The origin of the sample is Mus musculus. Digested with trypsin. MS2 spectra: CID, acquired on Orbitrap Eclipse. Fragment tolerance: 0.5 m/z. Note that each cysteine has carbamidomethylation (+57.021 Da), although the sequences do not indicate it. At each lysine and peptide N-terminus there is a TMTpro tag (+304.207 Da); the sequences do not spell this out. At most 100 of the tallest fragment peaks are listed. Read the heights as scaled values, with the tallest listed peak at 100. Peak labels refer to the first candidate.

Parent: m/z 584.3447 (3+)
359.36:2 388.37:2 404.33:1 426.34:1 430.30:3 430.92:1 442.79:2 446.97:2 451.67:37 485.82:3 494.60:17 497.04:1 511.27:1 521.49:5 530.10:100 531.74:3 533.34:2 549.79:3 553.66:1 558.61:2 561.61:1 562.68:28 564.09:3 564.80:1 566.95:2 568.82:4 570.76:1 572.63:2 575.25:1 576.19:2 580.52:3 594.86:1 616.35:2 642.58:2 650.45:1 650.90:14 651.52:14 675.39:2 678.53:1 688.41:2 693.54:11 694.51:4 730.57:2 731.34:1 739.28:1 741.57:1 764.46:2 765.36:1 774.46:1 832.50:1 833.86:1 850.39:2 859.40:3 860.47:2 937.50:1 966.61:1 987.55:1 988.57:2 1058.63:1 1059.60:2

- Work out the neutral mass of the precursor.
  Computed: 1750.012 Da. Method: (m/z − 1.00728) × 3.

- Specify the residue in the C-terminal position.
  Residue: lysine (K).

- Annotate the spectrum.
  b6++ = 430.30; y1 = 451.67; b7++ = 494.60; b8++ = 530.10; b3 = 562.68; y2 = 580.52; b10++ = 650.90; y3 = 693.54; y3 isotope = 694.51

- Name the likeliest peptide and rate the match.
  VGTPAEQALEK - very strong

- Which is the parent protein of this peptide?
  Retinol-binding protein 3 (Rbp3, P49194), residues 305 to 315 (shared; other genes: 1).

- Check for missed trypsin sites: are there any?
  No, none.

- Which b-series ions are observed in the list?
  b3, b6, b7, b8 and b10.